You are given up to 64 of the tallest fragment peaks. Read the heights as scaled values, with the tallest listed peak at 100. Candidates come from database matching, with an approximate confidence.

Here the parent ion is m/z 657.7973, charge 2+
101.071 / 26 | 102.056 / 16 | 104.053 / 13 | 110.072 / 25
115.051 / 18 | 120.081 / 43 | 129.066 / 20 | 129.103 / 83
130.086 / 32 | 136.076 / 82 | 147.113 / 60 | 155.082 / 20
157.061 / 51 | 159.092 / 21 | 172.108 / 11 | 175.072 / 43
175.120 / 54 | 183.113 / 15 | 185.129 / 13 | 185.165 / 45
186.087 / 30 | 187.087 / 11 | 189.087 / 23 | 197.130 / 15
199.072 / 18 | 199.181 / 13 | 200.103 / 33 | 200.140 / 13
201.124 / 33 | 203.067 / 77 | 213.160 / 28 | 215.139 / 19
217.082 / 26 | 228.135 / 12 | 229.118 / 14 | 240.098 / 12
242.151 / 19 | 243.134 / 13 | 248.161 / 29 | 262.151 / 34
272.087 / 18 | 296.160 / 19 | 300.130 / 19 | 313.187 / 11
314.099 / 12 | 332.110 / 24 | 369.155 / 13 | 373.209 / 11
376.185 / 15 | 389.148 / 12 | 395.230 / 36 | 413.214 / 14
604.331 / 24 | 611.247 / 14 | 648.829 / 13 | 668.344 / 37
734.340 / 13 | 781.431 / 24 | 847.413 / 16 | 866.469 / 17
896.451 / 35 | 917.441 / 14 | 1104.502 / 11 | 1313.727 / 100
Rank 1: SDSEDIC(+57.02)LFTK
Est. probability: 99%
Modifications: carbamidomethylation on C7; Formula: C55H87N13O22S; Monoisotopic mass: 1313.5809 Da; Error: -0.7 ppm; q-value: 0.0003; Protein: Ribosomal L1 domain-containing protein 1 (RSL1D1, O76021); Position in protein: 90-100; Taxon: Homo sapiens; Precursor neutral mass: 1313.580 Da; Residues whose order the peaks leave open: S1-D2, S3-E4, C7-L8
Annotated peaks:
- 102.06: immonium E
- 120.08: immonium F
- 129.10: y1-H2O
- 130.09: y1-NH3
- 147.11: y1
- 175.07: a2
- 203.07: b2
- 248.16: y2
- 272.09: b3-H2O
- 314.10: DSE-H2O internal
- 332.11: DSE internal
- 389.15: DIC(+57.02) internal
- 395.23: y3
- 668.34: y5
- 781.43: y6
- 896.45: y7

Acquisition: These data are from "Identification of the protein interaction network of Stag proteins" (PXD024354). The sample under study is from Homo sapiens. Sample details: strain: HCT116 RAD21-mAID-mClover OsTIR1; material: chromatin-bound protein immunoprecipitate. The sample was digested using trypsin. Analysis was carried out on Q Exactive. The software merged each recognised isotope cluster into one peak at charge 1.